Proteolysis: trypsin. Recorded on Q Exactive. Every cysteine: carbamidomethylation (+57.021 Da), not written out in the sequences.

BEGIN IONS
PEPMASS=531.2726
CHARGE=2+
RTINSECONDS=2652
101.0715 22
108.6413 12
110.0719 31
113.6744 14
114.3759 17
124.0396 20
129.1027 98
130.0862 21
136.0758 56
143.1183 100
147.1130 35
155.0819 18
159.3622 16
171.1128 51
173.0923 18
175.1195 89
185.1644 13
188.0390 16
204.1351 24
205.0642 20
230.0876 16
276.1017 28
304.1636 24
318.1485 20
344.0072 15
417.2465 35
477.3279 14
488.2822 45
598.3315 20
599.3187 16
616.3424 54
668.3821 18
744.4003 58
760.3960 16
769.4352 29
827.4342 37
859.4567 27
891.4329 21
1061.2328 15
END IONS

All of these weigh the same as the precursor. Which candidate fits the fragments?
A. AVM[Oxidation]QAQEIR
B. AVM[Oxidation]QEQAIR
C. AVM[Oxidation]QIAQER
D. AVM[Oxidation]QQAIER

Selected: D, AVM[Oxidation]QQAIER.

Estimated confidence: 99%
Assigned peaks:
a2: 143.12
y1: 175.12
y6: 744.40
y5: 616.34
b2: 171.11
y4: 488.28
y7-CH4SO: 827.43
y3: 417.25
int. M[Oxidation]Q: 276.10
y2: 304.16
imm(Q): 101.07
y7: 891.43
b3: 318.15
y5-H2O: 598.33
y5-NH3: 599.32